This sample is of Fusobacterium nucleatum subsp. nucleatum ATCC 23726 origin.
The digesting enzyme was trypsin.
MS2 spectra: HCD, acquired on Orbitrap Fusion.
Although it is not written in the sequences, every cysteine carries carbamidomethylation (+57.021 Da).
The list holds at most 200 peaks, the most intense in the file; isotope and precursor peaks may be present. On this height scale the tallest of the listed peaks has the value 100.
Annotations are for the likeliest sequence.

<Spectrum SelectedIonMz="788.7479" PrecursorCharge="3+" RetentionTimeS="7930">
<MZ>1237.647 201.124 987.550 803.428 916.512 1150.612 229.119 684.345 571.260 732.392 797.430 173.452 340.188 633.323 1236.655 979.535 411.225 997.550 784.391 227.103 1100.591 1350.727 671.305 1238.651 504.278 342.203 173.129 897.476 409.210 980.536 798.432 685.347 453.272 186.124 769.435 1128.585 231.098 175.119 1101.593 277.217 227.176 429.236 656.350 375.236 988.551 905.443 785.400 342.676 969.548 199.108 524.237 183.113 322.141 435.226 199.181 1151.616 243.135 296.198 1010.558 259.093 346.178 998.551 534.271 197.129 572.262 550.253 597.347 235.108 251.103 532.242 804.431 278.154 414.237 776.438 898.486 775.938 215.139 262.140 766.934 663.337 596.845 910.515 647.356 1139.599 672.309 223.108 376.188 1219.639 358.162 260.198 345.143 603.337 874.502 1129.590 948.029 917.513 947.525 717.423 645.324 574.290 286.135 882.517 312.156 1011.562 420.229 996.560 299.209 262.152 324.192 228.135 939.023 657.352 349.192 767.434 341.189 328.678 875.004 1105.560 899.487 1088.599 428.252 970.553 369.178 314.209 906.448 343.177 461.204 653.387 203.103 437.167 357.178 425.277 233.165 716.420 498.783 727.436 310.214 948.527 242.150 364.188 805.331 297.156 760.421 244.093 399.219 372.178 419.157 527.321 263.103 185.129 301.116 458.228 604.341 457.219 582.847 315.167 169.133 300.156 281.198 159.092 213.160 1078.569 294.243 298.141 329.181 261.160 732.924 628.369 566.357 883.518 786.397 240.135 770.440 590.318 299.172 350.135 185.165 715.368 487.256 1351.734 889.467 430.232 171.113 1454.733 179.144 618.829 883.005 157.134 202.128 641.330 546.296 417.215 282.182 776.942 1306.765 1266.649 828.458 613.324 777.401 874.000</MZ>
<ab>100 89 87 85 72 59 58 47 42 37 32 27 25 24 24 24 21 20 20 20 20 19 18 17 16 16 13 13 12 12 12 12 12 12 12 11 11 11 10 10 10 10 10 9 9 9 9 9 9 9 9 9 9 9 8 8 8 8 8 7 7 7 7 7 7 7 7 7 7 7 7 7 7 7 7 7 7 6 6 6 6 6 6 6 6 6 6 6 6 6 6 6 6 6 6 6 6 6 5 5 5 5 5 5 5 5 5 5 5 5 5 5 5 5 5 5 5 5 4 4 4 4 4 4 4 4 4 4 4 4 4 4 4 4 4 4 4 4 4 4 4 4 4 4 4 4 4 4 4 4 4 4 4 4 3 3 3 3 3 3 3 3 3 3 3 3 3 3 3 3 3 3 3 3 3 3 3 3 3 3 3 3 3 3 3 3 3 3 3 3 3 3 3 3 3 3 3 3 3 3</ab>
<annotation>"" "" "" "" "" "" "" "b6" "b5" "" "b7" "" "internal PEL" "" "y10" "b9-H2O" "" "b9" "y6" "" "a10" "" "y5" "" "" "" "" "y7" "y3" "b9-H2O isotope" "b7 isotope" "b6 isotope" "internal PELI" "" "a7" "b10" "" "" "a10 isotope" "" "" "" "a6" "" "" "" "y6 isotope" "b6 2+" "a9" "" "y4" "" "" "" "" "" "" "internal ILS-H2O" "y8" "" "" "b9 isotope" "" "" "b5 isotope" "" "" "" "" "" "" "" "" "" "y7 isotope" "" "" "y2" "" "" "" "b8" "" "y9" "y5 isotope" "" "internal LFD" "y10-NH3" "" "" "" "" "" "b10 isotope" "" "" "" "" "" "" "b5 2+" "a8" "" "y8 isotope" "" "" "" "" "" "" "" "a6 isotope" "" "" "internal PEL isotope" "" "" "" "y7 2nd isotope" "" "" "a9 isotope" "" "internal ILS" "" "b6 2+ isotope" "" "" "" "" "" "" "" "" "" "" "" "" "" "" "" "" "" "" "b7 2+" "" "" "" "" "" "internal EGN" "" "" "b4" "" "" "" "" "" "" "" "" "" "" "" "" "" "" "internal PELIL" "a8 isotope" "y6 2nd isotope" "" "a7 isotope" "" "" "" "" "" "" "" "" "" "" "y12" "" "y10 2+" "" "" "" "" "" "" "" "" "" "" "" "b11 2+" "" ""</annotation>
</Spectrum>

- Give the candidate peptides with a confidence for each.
  1) REGNNLILSMPELILFDFDK, 0.99

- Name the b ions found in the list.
  b4, b5, b6, b7, b8, b9, b10 and b11.

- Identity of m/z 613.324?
  m/z 613.324 is b11 2+: the first 11 residues (REGNNLILSMP), charge 2+.

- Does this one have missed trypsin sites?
  1 skipped, after R1.

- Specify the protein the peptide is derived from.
  OmpA family protein (ompF, D5RC11), residues 64 to 83.